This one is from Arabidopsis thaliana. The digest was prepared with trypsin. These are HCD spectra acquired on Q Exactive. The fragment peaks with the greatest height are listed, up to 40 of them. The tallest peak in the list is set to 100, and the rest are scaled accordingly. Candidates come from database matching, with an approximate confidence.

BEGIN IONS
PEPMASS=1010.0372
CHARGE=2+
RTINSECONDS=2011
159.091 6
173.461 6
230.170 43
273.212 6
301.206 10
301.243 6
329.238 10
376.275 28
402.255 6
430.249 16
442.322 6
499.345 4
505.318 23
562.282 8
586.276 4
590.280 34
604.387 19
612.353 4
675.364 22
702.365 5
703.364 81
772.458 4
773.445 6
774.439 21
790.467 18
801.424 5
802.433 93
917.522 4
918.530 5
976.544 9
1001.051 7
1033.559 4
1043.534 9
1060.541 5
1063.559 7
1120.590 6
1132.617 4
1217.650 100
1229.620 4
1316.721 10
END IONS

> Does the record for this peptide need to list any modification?
The answer is yes: a TMT 6/10/11-plex tag on the N-terminus, carbamidomethylation on C3 and a TMT 6/10/11-plex tag on K13.

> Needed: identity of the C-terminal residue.
Lysine [K].

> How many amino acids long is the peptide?
Length: 13 residues.

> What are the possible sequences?
(+229.16)-AEC(+57.02)LVPGSWWVEK(+229.16) (high)

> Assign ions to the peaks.
1217.650 [y8], 802.433 [b5], 703.364 [b4], 230.170 [intact tag], 590.280 [b3], 376.275 [y1], 505.318 [y2], 675.364 [a4], 774.439 [a5], 604.387 [y3], 790.467 [y4], 430.249 [b2], 301.206 [b1], 1316.721 [y9], 1043.534 [b8], 976.544 [y5], 562.282 [a3], 1120.590 [y7], 273.212 [a1], 159.091 [imm. W], 402.255 [a2], 773.445 [y4-17], 1229.620 [b9], 772.458 [y4-18]

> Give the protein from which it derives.
Phospholipase A1-IIdelta (At2g42690, Q9SJI7), residues 375 to 387 (not unique: other genes encoding it, 1).

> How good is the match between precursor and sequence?
Computed m/z 1010.0423, giving -5.1 ppm error.

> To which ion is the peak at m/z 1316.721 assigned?
For m/z 1316.721, the assignment is y9: the last 9 residues (VPGSWWVEK), charge 1+.

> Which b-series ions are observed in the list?
b1, b2, b3, b4, b5, b8 and b9.